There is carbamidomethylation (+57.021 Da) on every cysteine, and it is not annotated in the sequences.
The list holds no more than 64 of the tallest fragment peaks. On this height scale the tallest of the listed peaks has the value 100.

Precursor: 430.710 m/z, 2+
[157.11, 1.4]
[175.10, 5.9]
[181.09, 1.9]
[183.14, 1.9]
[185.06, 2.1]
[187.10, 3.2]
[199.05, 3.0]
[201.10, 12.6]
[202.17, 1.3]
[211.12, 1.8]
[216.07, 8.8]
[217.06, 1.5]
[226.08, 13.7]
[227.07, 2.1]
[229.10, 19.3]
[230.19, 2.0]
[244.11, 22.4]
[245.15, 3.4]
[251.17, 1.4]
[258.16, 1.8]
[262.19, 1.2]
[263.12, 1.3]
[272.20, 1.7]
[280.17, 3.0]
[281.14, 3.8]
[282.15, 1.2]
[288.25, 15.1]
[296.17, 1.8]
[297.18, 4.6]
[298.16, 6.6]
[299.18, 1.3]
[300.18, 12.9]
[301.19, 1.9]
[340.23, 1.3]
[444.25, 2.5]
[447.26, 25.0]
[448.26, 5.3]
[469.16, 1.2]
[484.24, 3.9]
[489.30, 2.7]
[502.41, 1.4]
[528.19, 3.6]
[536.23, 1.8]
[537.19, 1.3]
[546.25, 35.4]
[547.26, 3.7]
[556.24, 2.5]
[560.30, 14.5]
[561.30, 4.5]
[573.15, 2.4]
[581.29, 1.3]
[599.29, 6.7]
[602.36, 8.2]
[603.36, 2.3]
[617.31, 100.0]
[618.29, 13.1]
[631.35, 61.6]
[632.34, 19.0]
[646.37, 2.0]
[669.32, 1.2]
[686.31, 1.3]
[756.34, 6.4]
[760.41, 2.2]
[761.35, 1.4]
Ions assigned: 175.10 = y1 +R, 288.25 = y2 +I, 546.25 = y4 +EE, 617.31 = y5 +A, 244.11 = b2 +NE, 444.25 = b4 +AE, 573.15 = b5 +E, 528.19 = y4-H2O, 599.29 = y5-H2O, 300.18 = y5-H2O 2+, 226.08 = b2-H2O, 297.18 = b3-H2O, 298.16 = b3-NH3, 556.24 = b5-NH3, 216.07 = a2, 547.26 = y4 13C, 618.29 = y5 13C
Suggested sequence: NEAEEIR - 0.95
Elemental formula: C34H57N11O15; Intensity explained: 51%; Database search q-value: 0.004; Observed mass: 859.405 Da; Residues the ladder does not order: N1-E2

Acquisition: Experimental condition: organism: Bdellovibrio bacteriovorus; material: cells; extract: sucrose gradient top fraction (soluble cytosolic proteins); method: LTQ Orbitrap Velos, CID, 120 min stepped gradient. The digest was prepared with trypsin. Fragmented by CID. Fragment masses are of low resolution, good to about 0.5 m/z.